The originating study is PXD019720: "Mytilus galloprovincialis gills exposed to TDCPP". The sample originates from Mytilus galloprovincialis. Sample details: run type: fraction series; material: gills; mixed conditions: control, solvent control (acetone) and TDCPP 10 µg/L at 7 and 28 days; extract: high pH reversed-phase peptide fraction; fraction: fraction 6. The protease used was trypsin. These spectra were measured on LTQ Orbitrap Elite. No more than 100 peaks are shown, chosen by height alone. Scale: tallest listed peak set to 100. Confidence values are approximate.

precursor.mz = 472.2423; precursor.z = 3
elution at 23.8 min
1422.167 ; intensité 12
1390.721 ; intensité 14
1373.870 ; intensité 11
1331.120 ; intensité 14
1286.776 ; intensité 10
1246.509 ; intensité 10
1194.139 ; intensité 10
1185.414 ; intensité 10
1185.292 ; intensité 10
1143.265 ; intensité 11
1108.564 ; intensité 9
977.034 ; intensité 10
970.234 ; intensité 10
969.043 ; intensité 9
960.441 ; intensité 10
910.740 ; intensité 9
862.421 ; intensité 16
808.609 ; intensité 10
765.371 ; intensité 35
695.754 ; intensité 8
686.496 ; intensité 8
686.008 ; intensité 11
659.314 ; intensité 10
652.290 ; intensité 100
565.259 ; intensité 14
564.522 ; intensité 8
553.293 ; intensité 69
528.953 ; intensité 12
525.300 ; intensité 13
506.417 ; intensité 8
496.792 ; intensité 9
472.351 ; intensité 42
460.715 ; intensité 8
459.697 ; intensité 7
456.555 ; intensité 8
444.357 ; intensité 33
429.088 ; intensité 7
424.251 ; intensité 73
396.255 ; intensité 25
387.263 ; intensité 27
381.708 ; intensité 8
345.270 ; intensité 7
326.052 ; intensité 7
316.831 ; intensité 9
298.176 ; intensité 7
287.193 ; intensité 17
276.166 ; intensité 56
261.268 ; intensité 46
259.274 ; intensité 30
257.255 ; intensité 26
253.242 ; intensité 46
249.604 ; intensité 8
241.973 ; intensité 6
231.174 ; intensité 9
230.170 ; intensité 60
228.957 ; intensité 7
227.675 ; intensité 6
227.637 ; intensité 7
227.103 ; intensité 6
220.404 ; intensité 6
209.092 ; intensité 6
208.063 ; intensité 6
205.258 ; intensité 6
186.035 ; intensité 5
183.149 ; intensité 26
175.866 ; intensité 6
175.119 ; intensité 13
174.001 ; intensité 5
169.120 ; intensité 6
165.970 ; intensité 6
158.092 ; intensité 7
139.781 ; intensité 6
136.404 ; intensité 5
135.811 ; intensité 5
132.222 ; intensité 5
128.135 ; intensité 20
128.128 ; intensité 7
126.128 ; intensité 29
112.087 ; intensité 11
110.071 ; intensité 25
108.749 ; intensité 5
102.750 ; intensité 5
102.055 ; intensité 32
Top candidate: [TMT6plex]-GHEPISSSDTR 99%
Mods: a TMT 6/10/11-plex tag on the N-terminus
Theoretical neutral mass: 1413.7051 Da
Error: -0.0 ppm
Matched intensity: 47%
Bond coverage: 8 of 10
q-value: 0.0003
Measured neutral mass: 1413.705 Da
Stretches of unproven order: S7-D9
Marked peaks:
mz,ion
102.055,E immonium
110.071,H immonium
112.087,R-NH3 immonium
126.128,reporter ion
128.128,reporter ion
128.135,reporter ion
158.092,y1-NH3
175.119,y1
230.170,intact tag
231.174,intact tag 13C
276.166,y2
287.193,b1
298.176,int PIS
396.255,a2
424.251,b2
525.300,a3
553.293,b3
565.259,y5
652.290,y6
765.371,y7
862.421,y8